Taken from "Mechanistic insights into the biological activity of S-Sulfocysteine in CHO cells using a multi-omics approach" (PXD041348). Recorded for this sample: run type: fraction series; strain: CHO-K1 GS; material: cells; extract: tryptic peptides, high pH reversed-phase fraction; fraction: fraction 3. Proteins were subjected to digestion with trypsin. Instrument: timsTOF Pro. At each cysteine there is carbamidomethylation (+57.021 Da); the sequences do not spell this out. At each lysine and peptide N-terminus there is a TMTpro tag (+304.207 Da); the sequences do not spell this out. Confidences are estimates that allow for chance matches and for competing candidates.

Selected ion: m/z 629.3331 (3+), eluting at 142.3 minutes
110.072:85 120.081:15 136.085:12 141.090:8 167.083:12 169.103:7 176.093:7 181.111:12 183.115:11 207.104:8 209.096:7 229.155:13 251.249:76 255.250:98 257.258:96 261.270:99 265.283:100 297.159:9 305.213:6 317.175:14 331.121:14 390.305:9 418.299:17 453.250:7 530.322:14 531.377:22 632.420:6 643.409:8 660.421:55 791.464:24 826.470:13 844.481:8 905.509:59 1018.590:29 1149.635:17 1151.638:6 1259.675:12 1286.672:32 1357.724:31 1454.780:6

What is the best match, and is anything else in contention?
LLEMNLMHAPQVAD - high

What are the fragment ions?
mz,ion
110.072,immonium H
905.509,b(5)
660.421,b(3)
1286.672,b(8)
1357.724,b(9)
1018.590,b(6)
791.464,b(4)
531.377,b(2)
1149.635,b(7)
418.299,b(1)
390.305,a(1)
632.420,a(3)
305.213,cleaved tag
1454.780,b(10)

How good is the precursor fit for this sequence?
Computed m/z 629.3327, giving +0.7 ppm error.